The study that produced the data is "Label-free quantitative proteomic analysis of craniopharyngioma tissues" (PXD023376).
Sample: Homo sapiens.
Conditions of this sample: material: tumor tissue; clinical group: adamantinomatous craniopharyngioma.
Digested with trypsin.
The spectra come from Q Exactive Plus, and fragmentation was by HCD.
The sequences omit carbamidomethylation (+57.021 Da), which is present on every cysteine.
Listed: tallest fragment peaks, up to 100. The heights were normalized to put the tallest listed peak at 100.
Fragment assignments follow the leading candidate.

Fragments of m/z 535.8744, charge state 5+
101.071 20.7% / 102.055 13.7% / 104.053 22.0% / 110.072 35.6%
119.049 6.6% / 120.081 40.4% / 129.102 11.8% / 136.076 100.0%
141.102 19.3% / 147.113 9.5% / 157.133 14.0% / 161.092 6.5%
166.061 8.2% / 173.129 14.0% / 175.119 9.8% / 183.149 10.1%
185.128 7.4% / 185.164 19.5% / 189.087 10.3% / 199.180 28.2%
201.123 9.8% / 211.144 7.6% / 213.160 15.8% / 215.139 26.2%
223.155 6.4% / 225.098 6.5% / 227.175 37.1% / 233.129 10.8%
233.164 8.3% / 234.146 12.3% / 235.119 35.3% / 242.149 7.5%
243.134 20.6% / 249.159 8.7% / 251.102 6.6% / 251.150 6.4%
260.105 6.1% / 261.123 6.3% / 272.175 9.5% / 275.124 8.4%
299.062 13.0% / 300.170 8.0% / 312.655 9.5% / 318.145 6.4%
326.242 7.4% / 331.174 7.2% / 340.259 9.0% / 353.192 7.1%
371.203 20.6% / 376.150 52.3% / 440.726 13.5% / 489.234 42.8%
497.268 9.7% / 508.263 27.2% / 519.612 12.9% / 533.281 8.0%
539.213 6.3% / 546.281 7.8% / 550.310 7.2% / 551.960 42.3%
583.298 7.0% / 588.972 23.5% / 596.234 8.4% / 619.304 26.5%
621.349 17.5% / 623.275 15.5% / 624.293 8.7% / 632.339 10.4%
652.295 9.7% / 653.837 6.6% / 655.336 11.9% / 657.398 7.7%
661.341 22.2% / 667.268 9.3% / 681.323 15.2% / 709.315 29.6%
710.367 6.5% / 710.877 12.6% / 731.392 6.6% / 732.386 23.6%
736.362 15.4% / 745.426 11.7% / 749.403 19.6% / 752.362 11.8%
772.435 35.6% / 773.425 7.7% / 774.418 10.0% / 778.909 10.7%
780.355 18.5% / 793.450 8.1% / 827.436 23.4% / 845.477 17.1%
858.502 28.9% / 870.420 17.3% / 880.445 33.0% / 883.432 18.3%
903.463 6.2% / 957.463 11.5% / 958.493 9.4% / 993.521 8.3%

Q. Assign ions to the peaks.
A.
147.113 y1+
234.146 y2+
371.203 y3+
508.263 y4+
621.349 y5+
749.403 y6+
880.445 y7+
440.726 y7++
993.521 y8+
497.268 y8++
653.837 y11++
778.909 y13++
519.612 y13+++
827.436 y14++
551.960 y14+++
211.144 b2+
489.234 b4+
652.295 b5+
709.315 b6+
780.355 b7+
129.102 y1-H2O+
353.192 y3-H2O+
731.392 y6-H2O+
732.386 y6-NH3+
183.149 a2+
681.323 a6+
752.362 a7+
242.149 int. GAL
376.150 int. PYD
533.281 int. PHINA
539.213 int. PYDY
596.234 int. PYDYG
661.341 int. PHINAQ
667.268 int. PYDYGA
101.071 immonium Q
102.055 immonium E
104.053 immonium M
110.072 immonium H
136.076 immonium Y

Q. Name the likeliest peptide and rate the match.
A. LPYDYGALEPHINAQIMQLHHSK (99%)

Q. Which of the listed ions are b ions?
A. b2, b4, b5, b6 and b7.

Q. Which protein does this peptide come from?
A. Superoxide dismutase [Mn], mitochondrial (SOD2, P04179), residues 31 to 53.